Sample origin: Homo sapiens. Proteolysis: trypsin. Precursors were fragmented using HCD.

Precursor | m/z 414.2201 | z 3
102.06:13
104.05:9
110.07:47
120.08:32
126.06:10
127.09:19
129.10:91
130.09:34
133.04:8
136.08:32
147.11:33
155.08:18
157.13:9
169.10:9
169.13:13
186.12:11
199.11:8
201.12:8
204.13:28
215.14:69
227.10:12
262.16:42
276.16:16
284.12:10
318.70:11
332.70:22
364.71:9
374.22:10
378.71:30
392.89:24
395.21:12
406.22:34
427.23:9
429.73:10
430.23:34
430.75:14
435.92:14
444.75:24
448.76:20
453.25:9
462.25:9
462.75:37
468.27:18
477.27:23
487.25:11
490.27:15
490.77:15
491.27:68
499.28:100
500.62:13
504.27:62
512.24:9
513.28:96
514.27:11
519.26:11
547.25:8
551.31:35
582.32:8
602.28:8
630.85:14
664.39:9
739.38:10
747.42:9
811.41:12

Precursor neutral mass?
The m/z less the proton mass (1.00728), all multiplied by 3, is 1239.638 Da.

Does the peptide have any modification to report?
Yes, the peptide is modified: oxidation on M7.

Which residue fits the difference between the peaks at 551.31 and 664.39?
Subtraction gives 113.08, which matches the residue mass of leucine or isoleucine (L/I) (113.08).

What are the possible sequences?
GSRLHLM[Oxidation]PEGK
ID confidence: confident, 99%
Next best: none

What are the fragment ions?
147.11 is y1, 204.13 is y2, 430.23 is y4, 395.21 is y10³⁺, 551.31 is b5, 276.16 is b5²⁺, 664.39 is b6, 332.70 is b6²⁺, 406.22 is b7²⁺, 519.26 is b9²⁺, 129.10 is y1-H2O, 130.09 is y1-NH3, 186.12 is y2-H2O, 747.42 is b7-CH4SO, 392.89 is parent-CH4SO³⁺, 284.12 is int. PEG, 102.06 is imm(E), 104.05 is imm(M), 110.07 is imm(H)